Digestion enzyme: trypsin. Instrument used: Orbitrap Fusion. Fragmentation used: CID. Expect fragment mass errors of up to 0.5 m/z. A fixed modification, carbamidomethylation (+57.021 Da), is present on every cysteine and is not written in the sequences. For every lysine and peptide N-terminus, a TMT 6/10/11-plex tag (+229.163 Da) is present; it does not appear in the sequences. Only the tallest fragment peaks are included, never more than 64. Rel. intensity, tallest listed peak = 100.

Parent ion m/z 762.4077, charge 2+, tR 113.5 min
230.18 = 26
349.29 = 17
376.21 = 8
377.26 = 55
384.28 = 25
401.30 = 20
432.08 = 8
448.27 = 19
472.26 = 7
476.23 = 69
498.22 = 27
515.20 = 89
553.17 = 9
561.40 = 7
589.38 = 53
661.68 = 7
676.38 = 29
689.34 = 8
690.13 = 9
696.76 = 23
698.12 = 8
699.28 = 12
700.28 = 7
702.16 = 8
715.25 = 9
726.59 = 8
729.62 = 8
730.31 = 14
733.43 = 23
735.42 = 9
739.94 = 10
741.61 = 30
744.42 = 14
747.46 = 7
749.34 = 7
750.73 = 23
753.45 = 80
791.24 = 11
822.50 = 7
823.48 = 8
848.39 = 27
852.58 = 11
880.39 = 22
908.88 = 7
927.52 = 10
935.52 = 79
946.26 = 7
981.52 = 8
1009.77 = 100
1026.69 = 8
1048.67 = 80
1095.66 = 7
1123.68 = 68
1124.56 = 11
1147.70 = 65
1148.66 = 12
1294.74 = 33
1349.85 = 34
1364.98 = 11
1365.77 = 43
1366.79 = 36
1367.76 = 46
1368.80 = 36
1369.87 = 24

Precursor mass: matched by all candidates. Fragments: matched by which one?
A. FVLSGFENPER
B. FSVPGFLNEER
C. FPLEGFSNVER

Answer: A

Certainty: near certain, 99%
Peak annotations:
349.29 → a1
377.26 → b1
384.28 → y3-17
401.30 → y3
448.27 → a2
476.23 → b2
498.22 → y4-17
515.20 → y4
561.40 → a3
589.38 → b3
676.38 → b4
733.43 → b5
753.45 → precursor-18^2
791.24 → y6
848.39 → y7
852.58 → a6
880.39 → b6
935.52 → y8
1009.77 → b7
1048.67 → y9
1095.66 → a8
1123.68 → b8
1124.56 → b8 13C
1147.70 → y10
1148.66 → y10 13C
1349.85 → b10